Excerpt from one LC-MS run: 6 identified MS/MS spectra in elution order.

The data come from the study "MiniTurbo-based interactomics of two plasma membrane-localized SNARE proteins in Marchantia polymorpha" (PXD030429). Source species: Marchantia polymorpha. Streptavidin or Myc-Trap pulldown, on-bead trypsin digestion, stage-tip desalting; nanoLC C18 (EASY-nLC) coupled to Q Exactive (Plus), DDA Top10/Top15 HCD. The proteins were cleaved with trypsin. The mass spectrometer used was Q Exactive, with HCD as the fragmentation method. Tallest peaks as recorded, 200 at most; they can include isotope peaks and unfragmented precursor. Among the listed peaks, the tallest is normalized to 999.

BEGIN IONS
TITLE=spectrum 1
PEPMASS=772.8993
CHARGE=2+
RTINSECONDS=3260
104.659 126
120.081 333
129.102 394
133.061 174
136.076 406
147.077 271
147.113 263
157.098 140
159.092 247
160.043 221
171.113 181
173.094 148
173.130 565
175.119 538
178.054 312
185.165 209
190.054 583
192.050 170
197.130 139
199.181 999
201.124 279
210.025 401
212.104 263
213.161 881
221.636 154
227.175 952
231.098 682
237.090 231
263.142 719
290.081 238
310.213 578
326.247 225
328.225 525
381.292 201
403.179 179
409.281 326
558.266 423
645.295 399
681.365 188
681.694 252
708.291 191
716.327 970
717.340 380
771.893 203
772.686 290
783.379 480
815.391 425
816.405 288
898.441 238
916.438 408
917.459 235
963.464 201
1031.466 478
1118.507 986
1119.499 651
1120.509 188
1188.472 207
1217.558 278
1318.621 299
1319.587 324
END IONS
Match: ILTVSDTVASGGGPDR [almost certain, 99%]
Annotation: int. VA (171.113), int. TV-CO (173.130), y1 (175.119), a2 (199.181), int. TV (201.124), int. GGP (212.104), b2 (227.175), b3-H2O (310.213), b3 (328.225), int. TVSD (403.179), b4-H2O (409.281), y6 (558.266), y7 (645.295), y8 (716.327), y9 (815.391), y10-H2O (898.441), y10 (916.438), y11 (1031.466), y12 (1118.507), y13 (1217.558), y14 (1318.621)

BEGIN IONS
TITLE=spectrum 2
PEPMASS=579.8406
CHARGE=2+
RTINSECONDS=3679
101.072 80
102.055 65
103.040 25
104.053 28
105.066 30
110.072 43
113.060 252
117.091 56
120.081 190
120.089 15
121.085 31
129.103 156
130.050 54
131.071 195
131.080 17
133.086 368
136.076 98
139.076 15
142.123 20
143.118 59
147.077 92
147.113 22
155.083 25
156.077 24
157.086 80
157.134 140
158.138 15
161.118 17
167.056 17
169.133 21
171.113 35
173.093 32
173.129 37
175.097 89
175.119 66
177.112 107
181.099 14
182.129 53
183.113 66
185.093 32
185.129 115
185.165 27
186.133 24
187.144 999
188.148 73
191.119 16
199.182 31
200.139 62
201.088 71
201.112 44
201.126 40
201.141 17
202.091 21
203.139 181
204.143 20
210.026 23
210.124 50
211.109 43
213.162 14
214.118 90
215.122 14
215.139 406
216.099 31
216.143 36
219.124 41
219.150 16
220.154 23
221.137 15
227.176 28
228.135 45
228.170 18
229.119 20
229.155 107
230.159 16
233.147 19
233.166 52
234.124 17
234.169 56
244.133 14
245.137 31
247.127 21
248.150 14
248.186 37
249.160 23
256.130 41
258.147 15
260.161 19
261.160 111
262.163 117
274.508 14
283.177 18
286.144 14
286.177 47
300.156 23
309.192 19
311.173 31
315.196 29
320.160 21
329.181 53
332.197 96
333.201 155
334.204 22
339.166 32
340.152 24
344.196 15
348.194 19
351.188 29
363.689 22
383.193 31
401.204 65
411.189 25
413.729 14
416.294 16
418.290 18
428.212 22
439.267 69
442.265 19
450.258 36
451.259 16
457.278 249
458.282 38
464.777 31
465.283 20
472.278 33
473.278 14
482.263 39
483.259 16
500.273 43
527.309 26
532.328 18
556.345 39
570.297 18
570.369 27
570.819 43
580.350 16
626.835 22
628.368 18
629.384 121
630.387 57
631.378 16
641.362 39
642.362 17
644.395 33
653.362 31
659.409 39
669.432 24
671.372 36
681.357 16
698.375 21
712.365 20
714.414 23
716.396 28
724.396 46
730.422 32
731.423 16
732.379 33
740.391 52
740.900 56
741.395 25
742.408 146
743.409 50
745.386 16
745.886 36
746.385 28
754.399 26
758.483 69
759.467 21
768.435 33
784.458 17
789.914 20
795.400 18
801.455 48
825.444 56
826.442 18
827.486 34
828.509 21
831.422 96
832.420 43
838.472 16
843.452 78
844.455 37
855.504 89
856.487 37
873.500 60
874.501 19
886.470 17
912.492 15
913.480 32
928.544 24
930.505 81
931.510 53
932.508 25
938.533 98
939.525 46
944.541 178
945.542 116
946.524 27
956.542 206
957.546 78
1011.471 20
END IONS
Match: TLADVKGGTLIA [almost certain, 99%]
Taxon: Marchantia polymorpha
Annotation: y2-H2O (185.129), y2-H2O isotope (186.133), a2 (187.144), a2 isotope (188.148), y2 (203.139), y2 isotope (204.143), b2 (215.139), int. GGT (216.099), b2 isotope (216.143), b3 (286.177), int. LAD (300.156), int. GGTL (329.181), int. KGGT (344.196), b4-H2O (383.193), b4 (401.204), a5 (472.278), a5 isotope (473.278), b5-H2O (482.263), b5 (500.273), b6 (628.368), y7 (659.409), a8 (714.414), b8-H2O (724.396), b8 (742.408), b8 isotope (743.409), y8 (758.483), b9-H2O (825.444), b9-H2O isotope (826.442), b9 (843.452), b9 isotope (844.455), y9 (873.500), y9 isotope (874.501), a10 (928.544), b10-H2O (938.533), y10 (944.541), y10 isotope (945.542), b10 (956.542), b10 isotope (957.546)

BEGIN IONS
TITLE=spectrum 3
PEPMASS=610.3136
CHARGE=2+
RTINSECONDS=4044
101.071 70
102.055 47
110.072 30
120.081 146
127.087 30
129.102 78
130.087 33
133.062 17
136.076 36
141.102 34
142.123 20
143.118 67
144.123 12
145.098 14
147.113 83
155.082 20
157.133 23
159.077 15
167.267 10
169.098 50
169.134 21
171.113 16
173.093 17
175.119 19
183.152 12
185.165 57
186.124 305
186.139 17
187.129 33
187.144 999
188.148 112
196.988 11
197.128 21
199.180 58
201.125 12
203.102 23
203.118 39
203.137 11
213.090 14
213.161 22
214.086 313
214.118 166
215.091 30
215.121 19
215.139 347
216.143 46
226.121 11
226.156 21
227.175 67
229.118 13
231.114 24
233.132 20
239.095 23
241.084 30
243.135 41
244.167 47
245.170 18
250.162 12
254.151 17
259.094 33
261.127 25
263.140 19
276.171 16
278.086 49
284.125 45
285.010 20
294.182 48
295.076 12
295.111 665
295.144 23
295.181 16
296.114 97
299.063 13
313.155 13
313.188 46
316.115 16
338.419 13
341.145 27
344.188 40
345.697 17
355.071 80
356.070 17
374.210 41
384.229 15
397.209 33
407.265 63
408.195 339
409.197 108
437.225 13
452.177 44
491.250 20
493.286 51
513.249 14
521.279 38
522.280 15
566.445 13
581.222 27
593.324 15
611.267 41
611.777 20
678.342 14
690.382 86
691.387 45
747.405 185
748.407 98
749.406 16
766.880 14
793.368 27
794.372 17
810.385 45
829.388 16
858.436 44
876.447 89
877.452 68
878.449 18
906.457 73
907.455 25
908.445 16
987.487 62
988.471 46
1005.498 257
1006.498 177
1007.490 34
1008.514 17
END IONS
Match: TLEEGPGELFK [almost certain, 99%]
Annotation: E immonium (102.055), F immonium (120.081), int. GP-CO (127.087), y1-H2O (129.102), y1-NH3 (130.087), y1 (147.113), int. GP (155.082), a2 (187.144), a2 isotope (188.148), b2-H2O (197.128), b2 (215.139), b2 isotope (216.143), int. EE-H2O (241.084), int. LE (243.135), int. EE (259.094), y2-H2O (276.171), int. EGP (284.125), y2 (294.182), int. EEG (316.115), int. EGPG (341.145), b3 (344.188), y6 2+ (345.697), y7 2+ (374.210), int. PGEL (397.209), y3 (407.265), y5 (593.324), y6 (690.382), y6 isotope (691.387), y7 (747.405), y7 isotope (748.407), y7 2nd isotope (749.406), y8-H2O (858.436), y8 (876.447), y8 isotope (877.452), y8 2nd isotope (878.449), b9-H2O (908.445), y9-H2O (987.487), y9-NH3 (988.471), y9 (1005.498), y9 isotope (1006.498)

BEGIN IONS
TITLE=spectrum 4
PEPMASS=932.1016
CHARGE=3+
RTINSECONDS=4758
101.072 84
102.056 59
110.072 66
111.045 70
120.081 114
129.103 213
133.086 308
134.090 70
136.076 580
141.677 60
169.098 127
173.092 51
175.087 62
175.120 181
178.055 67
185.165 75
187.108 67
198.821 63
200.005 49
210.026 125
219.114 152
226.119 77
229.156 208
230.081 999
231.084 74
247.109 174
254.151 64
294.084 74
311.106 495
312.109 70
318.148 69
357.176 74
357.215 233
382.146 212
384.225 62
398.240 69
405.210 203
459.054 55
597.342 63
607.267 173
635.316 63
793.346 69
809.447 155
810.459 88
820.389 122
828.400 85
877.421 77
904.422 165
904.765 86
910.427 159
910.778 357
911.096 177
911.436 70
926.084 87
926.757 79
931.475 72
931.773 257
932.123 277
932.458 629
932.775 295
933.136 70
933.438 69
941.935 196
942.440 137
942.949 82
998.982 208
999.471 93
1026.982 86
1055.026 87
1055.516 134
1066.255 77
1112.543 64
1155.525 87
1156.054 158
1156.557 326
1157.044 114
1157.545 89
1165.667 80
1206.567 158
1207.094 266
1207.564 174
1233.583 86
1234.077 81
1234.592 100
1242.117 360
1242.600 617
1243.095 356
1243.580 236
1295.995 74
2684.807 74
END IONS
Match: YM[Oxidation]ATSDLLNELQKDSFKADSDTER via the M+1 peak [almost certain, 99%]
Annotation: Q immonium (101.072), E immonium (102.056), F immonium (120.081), Y immonium (136.076), y1 (175.120), b2-CH4SO (247.109), b2 (311.106), b2 isotope (312.109), b3-CH4SO (318.148), int. LNE (357.176), b3 (382.146), y3 (405.210), y5 (607.267), y7 (793.346), y14 2+ (820.389), y22 3+ (828.400), precursor-NH3 3+ (926.084), precursor 3+ (931.773), y16 2+ (941.935), y16 2+ isotope (942.440), y16 2+ 2nd isotope (942.949), y18 2+ (1055.026), y19 2+ (1112.543), y10 (1155.525), y20 2+ (1156.054), y20 2+ isotope (1156.557), y21 2+ (1206.567), y22-NH3 2+ (1233.583), y22-NH3 2+ isotope (1234.077), y22 2+ (1242.117)

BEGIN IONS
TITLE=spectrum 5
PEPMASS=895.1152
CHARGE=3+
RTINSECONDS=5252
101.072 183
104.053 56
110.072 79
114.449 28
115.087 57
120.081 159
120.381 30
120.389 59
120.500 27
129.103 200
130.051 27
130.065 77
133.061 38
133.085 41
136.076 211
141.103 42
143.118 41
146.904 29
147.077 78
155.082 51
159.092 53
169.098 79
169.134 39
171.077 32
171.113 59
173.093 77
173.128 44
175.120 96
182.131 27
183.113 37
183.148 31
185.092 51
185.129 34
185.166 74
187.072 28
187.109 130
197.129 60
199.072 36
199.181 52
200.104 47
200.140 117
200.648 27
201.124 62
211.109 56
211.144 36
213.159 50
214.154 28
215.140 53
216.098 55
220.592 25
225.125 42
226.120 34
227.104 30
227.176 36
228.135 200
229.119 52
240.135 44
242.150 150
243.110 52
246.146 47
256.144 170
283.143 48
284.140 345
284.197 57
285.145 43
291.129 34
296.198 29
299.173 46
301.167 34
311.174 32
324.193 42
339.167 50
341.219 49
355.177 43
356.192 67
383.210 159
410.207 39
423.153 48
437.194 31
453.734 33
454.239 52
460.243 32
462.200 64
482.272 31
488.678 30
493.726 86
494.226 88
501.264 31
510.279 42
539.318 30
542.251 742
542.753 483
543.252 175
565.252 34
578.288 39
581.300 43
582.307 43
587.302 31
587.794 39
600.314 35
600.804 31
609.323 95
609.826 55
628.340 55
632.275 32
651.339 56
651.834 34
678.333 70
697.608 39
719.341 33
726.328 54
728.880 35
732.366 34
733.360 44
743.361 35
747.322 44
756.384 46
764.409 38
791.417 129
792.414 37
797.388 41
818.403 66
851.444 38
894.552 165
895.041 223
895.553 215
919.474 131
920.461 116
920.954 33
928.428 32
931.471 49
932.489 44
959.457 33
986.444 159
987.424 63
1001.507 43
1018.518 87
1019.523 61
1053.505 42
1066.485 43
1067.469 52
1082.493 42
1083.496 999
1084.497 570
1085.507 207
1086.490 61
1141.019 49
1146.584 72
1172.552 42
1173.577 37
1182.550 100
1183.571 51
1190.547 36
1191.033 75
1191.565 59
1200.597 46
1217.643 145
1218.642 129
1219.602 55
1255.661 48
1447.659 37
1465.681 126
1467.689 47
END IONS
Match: GQHNQLLQVQAPWVPPYGSEFMR via the M+1 peak [highly likely, 90%]
Taxon: Marchantia polymorpha
Annotation: Q immonium (101.072), M immonium (104.053), H immonium (110.072), F immonium (120.081), Y immonium (136.076), int. AP-CO (141.103), W immonium (159.092), int. AP (169.098), int. VP-CO (169.134), y1 (175.120), int. VP (197.129), int. LL-CO (199.181), int. QA (200.104), int. QV-CO (200.140), int. QL-CO (214.154), int. LL (227.176), int. QV (228.135), int. QL (242.150), int. NQ (243.110), int. PW-CO (256.144), int. PW (284.140), int. PW isotope (285.145), int. VQA (299.173), int. LQV (341.219), int. APW (355.177), int. NQL (356.192), int. PWV (383.210), b4 (437.194), b8 2+ (460.243), y8 2+ (493.726), y8 2+ isotope (494.226), b9-NH3 2+ (501.264), y9 2+ (542.251), y9 2+ isotope (542.753), y9 2+ 2nd isotope (543.252), b5 (565.252), b11-H2O 2+ (600.314), b11-NH3 2+ (600.804), b11 2+ (609.323), b11 2+ isotope (609.826), b6 (678.333), y6 (726.328), y12 2+ (733.360), b7 (791.417), b7 isotope (792.414), b8 (919.474), y8 (986.444), b9-NH3 (1001.507), y9-NH3 (1066.485), y9 (1083.496), y9 isotope (1084.497), y9 2nd isotope (1085.507), b10 (1146.584), y10 (1182.550), b11-NH3 (1200.597), b11 (1217.643), b11 isotope (1218.642), y12 (1465.681)

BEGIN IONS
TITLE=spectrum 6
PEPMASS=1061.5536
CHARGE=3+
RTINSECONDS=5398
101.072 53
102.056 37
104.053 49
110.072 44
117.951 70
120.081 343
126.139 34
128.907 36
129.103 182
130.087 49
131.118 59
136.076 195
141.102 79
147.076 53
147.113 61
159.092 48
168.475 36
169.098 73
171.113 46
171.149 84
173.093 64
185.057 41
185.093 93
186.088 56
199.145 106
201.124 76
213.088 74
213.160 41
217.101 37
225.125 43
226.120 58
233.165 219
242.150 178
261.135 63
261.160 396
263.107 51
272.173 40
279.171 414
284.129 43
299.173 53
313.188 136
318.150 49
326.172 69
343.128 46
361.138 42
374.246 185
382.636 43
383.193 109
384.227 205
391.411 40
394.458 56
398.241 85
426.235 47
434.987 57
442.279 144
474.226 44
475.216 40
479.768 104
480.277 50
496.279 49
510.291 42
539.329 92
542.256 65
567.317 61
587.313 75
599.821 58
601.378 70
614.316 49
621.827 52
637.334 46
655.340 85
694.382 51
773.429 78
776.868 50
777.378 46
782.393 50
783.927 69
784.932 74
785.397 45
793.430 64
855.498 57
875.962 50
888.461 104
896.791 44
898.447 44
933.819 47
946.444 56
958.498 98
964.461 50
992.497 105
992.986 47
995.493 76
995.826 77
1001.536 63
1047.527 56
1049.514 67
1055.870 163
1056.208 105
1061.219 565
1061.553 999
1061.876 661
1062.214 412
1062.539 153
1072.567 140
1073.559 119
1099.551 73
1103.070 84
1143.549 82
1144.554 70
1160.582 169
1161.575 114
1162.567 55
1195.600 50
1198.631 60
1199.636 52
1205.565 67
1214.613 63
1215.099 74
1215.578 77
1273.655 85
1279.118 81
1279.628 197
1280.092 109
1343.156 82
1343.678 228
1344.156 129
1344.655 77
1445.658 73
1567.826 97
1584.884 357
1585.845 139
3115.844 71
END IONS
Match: VVNALKETEVDFSTFDILSDEEVRQGLK via the M+1 peak [almost certain, 99%]
Taxon: Marchantia polymorpha
Annotation: Q immonium (101.072), E immonium (102.056), F immonium (120.081), y1-H2O (129.103), y1-NH3 (130.087), y1 (147.113), a2 (171.149), b2 (199.145), int. NAL (299.173), b3 (313.188), b4 (384.227), int. VNAL (398.241), y8 2+ (479.768), b5-NH3 (480.277), b11 2+ (599.821), y5 (601.378), y11 2+ (637.334), b8 (855.498), b16 2+ (898.447), y17 2+ (992.497), precursor 3+ (1061.219), precursor 3+ isotope (1061.553), y19 2+ (1099.551), y10-NH3 (1143.549), y10-NH3 isotope (1144.554), y10 (1160.582), b11 (1198.631), b11 isotope (1199.636), y21 2+ (1214.613), y11 (1273.655), y22 2+ (1279.118), y22 2+ isotope (1279.628), y23 2+ (1343.156)